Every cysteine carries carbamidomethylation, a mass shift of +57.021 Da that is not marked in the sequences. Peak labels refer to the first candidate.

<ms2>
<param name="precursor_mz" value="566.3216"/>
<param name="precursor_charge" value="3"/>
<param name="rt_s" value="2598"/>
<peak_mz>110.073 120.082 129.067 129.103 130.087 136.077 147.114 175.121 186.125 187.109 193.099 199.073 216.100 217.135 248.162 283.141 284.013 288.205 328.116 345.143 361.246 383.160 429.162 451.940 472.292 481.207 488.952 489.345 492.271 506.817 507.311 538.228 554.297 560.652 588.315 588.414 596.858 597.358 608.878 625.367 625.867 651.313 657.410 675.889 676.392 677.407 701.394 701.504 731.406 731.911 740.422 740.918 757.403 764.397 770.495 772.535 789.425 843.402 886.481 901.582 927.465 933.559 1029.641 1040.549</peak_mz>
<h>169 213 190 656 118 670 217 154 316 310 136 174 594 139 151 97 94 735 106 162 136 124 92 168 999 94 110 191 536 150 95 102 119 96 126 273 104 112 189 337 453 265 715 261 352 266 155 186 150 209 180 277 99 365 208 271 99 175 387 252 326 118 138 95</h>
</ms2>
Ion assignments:
  110.073 Imm-H
  136.077 Imm-Y
  175.121 y1
  187.109 a2
  288.205 y2
  451.940 y12+++
  472.292 y4
  481.207 b4
  538.228 b5
  560.652 parent-NH3+++
  608.878 y11++
  651.313 b6
  657.410 y6
  677.407 y12++
  764.397 b7
  770.495 y7
  927.465 b8
  933.559 y8
  1040.549 b9
Possible identities: {"N(deam)VEHGIIYIGKPSLR": "firm, 99%"}
Mods: deamidation on N1 | Chemical formula: C77H125N21O22 | Calculated monoisotopic mass: 1695.9308 Da | Mass error: +7.2 ppm | Intensity explained: 39% | Bonds covered: 10 of 14 | Taxon: Homo sapiens

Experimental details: The analysed material came from Homo sapiens. Digest: trypsin. Fragmentation method: HCD.